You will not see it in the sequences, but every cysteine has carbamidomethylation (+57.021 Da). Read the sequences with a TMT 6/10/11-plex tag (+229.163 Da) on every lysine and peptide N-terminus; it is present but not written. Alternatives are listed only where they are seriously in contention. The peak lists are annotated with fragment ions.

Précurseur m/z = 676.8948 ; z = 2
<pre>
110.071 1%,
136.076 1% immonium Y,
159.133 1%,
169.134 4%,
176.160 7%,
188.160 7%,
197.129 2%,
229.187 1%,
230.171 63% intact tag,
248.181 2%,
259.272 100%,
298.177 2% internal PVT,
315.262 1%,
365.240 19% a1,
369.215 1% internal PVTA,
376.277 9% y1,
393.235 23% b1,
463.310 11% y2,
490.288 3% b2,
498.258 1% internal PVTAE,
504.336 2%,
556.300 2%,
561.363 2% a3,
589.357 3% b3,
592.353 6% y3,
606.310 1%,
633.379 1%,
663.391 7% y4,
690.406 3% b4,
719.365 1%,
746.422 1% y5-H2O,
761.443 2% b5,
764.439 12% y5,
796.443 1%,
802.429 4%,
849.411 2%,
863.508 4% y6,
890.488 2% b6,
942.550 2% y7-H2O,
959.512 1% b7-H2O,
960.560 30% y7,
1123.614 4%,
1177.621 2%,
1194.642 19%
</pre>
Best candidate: YPVTAESK
Assignment confidence: 0.99
Calculated monoisotopic mass: 1351.7753 Da
Precursor mass error: -0.2 ppm
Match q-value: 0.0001

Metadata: Sample from Bacillus subtilis PY79. Recorded for this sample: strain: PY79; material: mature spores; extract: high pH reversed-phase peptide fraction; fraction: 3. The peptides come from proteins digested with trypsin. Mass spectrometer used: Orbitrap Fusion.